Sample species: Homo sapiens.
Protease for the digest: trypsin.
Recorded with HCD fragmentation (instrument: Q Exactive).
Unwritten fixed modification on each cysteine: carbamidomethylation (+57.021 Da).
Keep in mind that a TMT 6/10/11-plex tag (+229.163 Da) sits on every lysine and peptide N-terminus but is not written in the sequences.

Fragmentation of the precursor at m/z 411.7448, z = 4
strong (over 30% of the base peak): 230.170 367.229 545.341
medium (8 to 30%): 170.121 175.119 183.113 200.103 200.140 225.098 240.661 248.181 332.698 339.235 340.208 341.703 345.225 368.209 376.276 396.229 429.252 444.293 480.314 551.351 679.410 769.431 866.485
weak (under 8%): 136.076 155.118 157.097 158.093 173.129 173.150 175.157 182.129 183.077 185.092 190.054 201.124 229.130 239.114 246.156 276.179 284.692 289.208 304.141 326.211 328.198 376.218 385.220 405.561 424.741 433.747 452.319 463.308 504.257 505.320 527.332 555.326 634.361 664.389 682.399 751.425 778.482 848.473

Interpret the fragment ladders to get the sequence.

Precursor at m/z 411.7448 and 4+, hence neutral mass 1642.950 Da.

y-ion ladder, read starting at the C-terminus, from H2O plus a proton (19.018):
y1 175.119: +156.101 = R
y2 246.156: +71.037 = A
y3 345.225: +99.069 = V
y4 444.293: +99.068 = V
y5 545.341: +101.048 = T
y6 682.399: +137.058 = H
y7 769.431: +87.032 = S
y8 866.485: +97.054 = P
From the final y ion to the full peptide (MH+): 777.47 = an unassigned stretch

b series, read from the N-terminus, starting from a proton (1.007):
b1 367.229: +366.222 = H with the terminal +229.16
b2 480.314: +113.085 = L/I
b3 551.351: +71.037 = A
b4 679.410: +128.059 = Q
b5 778.482: +99.072 = V

The matched peptide reads HLAQVPSHTVVAR and has a calculated mass of 1642.947 Da. The steps do not tell L from I, so the letters chosen there are not shown by the ladders.

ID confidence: very high, 99%
Marked peaks: 175.119: y1 | 246.156: y2 | 345.225: y3 | 444.293: y4 | 545.341: y5 | 682.399: y6 | 341.703: y6++ | 769.431: y7 | 385.220: y7++ | 866.485: y8 | 433.747: y8++ | 367.229: b1 | 480.314: b2 | 240.661: b2++ | 551.351: b3 | 276.179: b3++ | 679.410: b4 | 340.208: b4++ | 778.482: b5 | 158.093: y1-NH3 | 229.130: y2-NH3 | 328.198: y3-NH3 | 527.332: y5-H2O | 664.389: y6-H2O | 332.698: y6-H2O++ | 751.425: y7-H2O | 376.218: y7-H2O++ | 848.473: y8-H2O | 424.741: y8-H2O++ | 339.235: a1 | 452.319: a2 | 157.097: int PS-CO | 173.129: int TV-CO | 183.113: int TV-H2O | 185.092: int PS | 200.103: int AQ | 201.124: int TV | 225.098: int SH | 239.114: int HT | 230.170: intact tag